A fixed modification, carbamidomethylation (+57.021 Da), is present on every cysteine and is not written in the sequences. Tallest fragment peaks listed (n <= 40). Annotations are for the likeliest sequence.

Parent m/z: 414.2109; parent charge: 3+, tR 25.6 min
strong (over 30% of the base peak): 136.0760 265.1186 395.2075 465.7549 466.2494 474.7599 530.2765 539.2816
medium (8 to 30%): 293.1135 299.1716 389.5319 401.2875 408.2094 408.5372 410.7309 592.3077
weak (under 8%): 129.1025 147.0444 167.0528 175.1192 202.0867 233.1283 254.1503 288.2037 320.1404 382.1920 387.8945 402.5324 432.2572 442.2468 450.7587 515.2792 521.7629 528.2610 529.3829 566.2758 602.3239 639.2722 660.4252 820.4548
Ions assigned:
mz,ion
175.1192,y1
288.2037,y2
401.2875,y3
529.3829,y4
660.4252,y5
820.4548,y6
410.7309,y6²⁺
474.7599,y7²⁺
539.2816,y8²⁺
293.1135,b2
466.2494,y7-NH3²⁺
530.2765,y8-H2O²⁺
265.1186,a2
408.2094,prec-H2O³⁺
408.5372,prec-NH3³⁺
136.0760,immonium Y
Candidate: YEQCMKILR, probability 99%
Modified residues: only the fixed ones
Elemental formula: C53H89N15O15S2
Error: +0.4 ppm
Explained intensity: 72%
Observed mass: 1239.611 Da
Residues whose order the peaks leave open: none

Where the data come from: Conditions of this sample: run type: standard. The fragments were produced by HCD. Material: synthetic peptides.